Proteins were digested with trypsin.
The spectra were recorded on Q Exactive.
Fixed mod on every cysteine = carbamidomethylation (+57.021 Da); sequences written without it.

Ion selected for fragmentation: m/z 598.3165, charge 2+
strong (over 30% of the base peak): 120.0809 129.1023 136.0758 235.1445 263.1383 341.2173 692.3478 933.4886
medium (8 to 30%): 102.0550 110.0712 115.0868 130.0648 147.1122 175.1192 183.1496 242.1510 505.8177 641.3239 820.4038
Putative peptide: YVLQPFWSR (confidence 0.98)
Measured neutral mass: 1194.618 Da | Residues the ladder does not order: Y1-V2, P5-S8
Peak assignments: 120.0809 (F immonium); 136.0758 (Y immonium); 175.1192 (y1); 235.1445 (a2); 242.1510 (internal LQ); 263.1383 (b2); 341.2173 (internal VLQ); 692.3478 (y5); 820.4038 (y6); 933.4886 (y7)